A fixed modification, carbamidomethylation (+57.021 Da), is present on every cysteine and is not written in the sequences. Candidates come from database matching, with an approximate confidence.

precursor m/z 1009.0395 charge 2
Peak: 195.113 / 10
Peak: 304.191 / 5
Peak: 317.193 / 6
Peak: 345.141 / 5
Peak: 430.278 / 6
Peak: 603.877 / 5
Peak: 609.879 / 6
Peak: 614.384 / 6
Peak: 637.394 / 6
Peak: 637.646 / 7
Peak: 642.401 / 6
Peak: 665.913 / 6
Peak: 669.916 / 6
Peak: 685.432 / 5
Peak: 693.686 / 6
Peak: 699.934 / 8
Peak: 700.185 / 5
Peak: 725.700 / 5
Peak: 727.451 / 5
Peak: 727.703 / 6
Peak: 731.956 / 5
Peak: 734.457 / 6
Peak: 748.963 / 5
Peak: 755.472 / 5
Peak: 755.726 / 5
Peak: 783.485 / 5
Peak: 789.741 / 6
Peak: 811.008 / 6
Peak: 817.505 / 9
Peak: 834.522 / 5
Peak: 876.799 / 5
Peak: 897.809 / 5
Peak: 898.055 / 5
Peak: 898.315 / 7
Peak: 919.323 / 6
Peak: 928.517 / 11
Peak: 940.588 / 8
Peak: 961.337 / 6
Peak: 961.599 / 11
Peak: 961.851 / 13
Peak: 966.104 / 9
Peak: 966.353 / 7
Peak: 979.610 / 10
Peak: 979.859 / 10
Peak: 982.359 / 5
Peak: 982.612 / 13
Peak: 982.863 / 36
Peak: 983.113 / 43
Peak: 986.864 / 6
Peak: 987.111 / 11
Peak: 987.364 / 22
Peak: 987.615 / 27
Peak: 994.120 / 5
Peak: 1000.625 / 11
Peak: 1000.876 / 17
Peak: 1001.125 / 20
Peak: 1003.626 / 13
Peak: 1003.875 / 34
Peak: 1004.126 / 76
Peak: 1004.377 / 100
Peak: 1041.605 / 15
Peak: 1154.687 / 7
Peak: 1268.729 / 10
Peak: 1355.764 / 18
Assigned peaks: y3 +AAR at 317.193 | y4 +L at 430.278 | y7 +AAI at 685.432 | y9 +NE at 928.517 | y10 +L at 1041.605 | y11 +L at 1154.687 | y12 +N at 1268.729 | y13 +S at 1355.764
Candidate sequences:
- GFTGADLSNLLNEAAILAAR: probable, 90%
Modified residues: none
Elemental formula: C88H145N25O29
Monoisotopic mass: 2016.0640 Da
Precursor mass error: +0.2 ppm
Bonds covered: 8 of 19
Protein match: ATP-dependent zinc metalloprotease FtsH 3 (ftsH3, P72991)
Protein positions: 364-383
Protein's organism: Synechocystis sp.
Specificity: one end was not made by the enzyme

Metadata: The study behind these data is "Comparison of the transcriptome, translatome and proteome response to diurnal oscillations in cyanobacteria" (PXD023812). The sample derives from Synechocystis sp. PCC 6803 substr. GT-I. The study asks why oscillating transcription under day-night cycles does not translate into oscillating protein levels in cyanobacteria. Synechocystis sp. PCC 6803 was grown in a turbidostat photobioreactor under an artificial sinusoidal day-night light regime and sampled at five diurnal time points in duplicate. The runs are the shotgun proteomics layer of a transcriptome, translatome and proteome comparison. Sample details: strain: PCC 6803 substrain GT-I; material: cells; medium: BG-11; setting: turbidostat photobioreactor, artificial day-night light regime, 7% CO2. Proteins were digested with trypsin. For these measurements the instrument was Q Exactive HF and fragmentation was done by HCD.